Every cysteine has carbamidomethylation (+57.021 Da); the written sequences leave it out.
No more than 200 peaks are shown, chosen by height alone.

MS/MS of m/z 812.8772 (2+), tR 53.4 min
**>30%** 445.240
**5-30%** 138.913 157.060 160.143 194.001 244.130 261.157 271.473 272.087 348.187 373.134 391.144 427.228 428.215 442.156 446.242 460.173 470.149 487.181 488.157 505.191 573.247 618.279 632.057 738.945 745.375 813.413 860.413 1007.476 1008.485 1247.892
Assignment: SSDTNIFDSNVPSNK, probability 99%
Formula: C67H105N19O28
Mass error: +1.4 ppm
Intensity explained: 76%
Backbone bonds with an ion: 8 of 14
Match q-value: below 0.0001
Source protein: Zinc finger CCCH domain-containing protein 14 (ZC3H14, Q6PJT7)
Position in protein: 85-99
Taxon: Homo sapiens
Precursor neutral mass: 1623.740 Da
Residues whose order the peaks leave open: S1-T4, S9-V11, N14-K15
Interpreted peaks:
* 445.24 = y4
* 1007.48 = y9
* 446.24 = y4 isotope
* 427.23 = y4-H2O
* 261.16 = y2
* 373.13 = b4-H2O
* 1008.49 = y9 isotope
* 860.41 = y8
* 428.22 = y4-NH3
* 348.19 = y3
* 745.38 = y7
* 488.16 = b5-NH3
* 487.18 = b5-H2O
* 272.09 = b3-H2O
* 618.28 = b6
* 157.06 = b2-H2O
* 505.19 = b5
* 244.13 = y2-NH3
* 391.14 = b4

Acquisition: The origin of the sample is Homo sapiens. Conditions of this sample: strain: OSU-CLL; material: cells; treatment: alkyne-tagged analog 19; time: 2 h; extract: click-chemistry biotin azide streptavidin pull-down, tryptic digest. Digestion of the proteins employed trypsin. Fragmentation: HCD; instrument: Orbitrap Fusion Lumos.